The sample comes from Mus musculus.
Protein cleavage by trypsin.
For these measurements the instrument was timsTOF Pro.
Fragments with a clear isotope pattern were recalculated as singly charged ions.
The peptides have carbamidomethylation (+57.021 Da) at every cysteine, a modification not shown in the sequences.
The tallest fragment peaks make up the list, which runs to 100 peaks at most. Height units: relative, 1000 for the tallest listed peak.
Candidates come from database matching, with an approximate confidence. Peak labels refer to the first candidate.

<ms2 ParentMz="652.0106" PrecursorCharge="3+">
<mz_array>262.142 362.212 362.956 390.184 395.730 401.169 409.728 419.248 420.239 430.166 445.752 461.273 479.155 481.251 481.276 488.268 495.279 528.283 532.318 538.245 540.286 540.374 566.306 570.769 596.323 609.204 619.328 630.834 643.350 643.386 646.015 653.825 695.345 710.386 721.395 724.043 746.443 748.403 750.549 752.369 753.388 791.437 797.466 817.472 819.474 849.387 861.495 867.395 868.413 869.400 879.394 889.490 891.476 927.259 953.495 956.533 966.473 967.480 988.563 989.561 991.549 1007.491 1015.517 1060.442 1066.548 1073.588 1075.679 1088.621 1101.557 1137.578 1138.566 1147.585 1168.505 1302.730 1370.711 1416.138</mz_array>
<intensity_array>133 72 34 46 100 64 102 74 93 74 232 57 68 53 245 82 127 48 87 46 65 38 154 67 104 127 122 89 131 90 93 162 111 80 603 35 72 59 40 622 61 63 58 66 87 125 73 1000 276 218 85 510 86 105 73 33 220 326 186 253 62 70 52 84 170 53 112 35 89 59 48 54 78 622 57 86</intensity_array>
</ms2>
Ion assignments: 401.169 int VDGE; 409.728 b6++; 419.248 y3+; 461.273 b3+; 566.306 y4+; 646.015 parent-H2O+++; 695.345 y5+; 721.395 b5+; 752.369 y6+; 849.387 y7-H2O+; 861.495 a7+; 867.395 y7+; 889.490 b7+; 966.473 y8+; 988.563 b8+; 1370.711 b12-H2O+
Sequence: VFK(hib)M(ox)IPAVVDGEFFPR
Confidence: tentative, 50%
Neutral mass: 1953.010 Da